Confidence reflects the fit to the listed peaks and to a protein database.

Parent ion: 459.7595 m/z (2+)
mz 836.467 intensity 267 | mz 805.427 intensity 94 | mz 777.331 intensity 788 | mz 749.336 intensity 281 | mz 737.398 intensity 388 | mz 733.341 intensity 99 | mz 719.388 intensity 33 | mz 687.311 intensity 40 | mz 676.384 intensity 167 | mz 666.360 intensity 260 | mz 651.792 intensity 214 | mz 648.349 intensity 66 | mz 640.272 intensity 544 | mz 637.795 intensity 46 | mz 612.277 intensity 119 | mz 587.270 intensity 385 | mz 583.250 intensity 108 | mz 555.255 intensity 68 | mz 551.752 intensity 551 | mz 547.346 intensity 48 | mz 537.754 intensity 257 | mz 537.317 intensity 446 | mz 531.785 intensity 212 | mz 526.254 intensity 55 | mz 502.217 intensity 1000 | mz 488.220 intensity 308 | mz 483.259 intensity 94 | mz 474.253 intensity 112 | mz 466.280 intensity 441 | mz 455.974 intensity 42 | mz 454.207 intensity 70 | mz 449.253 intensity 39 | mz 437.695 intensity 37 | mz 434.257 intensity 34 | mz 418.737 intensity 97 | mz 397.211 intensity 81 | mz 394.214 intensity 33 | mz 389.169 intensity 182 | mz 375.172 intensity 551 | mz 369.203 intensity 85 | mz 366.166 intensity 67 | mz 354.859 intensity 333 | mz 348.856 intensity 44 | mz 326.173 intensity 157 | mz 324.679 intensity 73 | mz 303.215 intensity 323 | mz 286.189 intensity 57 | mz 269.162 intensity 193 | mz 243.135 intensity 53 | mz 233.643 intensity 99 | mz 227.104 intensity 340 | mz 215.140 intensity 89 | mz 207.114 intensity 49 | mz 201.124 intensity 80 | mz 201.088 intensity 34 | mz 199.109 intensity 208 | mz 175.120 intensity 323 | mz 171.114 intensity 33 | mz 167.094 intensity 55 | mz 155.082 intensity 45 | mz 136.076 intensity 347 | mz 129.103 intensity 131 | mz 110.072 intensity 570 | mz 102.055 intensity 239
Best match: LEEIMKR (prob. 90%)
Elemental formula: C39H71N11O12S; Calculated monoisotopic mass: 917.5004 Da; Explained intensity: 12%; Cleavages seen: 6 of 6; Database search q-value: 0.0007; Source protein: MazG nucleotide pyrophosphohydrolase domain protein (DEACI_0533, A0A8S0W6J5); Location: 231-237; Precursor neutral mass: 917.504 Da; Residues the ladder does not order: none
Peak assignments: {"imm(E)": 102.055, "y1+": 175.120, "a2+": 215.140, "b2+": 243.135, "y2-NH3+": 286.189, "y2+": 303.215, "y6-H2O++": 394.214, "y3+": 434.257, "y4+": 547.346, "y5+": 676.384, "y6+": 805.427}

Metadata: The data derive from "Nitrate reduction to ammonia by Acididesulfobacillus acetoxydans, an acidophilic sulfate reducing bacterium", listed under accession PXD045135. Sample species: Acididesulfobacillus acetoxydans. Conditions of this sample: strain: DSM 29876; material: cells; medium: anoxic basal medium with glycerol and yeast extract; time: mid-exponential phase; treatment: nitrate as electron acceptor (20 mM nitrate). Cleaved with trypsin. Fragmentation was carried out by HCD, with Orbitrap Exploris 480 as the instrument.